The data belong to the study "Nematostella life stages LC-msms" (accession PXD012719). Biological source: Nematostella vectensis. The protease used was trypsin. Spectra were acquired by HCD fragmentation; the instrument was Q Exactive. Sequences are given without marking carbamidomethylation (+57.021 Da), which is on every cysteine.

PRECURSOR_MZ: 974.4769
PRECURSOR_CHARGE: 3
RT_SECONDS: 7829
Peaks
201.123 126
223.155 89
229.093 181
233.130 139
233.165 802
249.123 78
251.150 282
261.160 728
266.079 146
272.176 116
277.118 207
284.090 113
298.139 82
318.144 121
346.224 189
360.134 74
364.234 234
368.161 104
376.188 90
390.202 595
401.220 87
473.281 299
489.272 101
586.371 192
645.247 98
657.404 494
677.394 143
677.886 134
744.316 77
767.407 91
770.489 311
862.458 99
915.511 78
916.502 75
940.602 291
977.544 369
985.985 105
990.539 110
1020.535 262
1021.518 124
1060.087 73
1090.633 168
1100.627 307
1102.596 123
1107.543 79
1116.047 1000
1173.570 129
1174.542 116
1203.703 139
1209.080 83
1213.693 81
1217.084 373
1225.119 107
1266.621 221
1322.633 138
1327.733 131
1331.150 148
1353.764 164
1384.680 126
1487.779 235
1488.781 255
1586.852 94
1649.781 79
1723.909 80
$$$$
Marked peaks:
ion	m/z
y4	473.281
y5	586.371
y6	657.404
y7	770.489
y9	940.602
y10	1100.627
y11	1213.693
y12	1327.733
y13	1487.779
y14	1586.852
y15	1723.909
y15²⁺	862.458
y17²⁺	985.985
y19²⁺	1116.047
y20²⁺	1173.570
y21²⁺	1217.084
y22²⁺	1266.621
y23²⁺	1331.150
b2	261.160
b3	390.202
b4	489.272
y19-NH3²⁺	1107.543
y23-NH3²⁺	1322.633
a2	233.165
int. FE-CO	249.123
int. FE	277.118
int. FEV	376.188
int. PYSCH	645.247
int. PYSCHV	744.316
y13 iso1	1488.781
Proposed peptide: LFEVSDPYSCHVCNLCGLIAIANLR
Confidence in the match: high
Mods: only the fixed ones; Cleavages seen: 17 of 24; Taxon: Nematostella vectensis; Observed mass: 2920.409 Da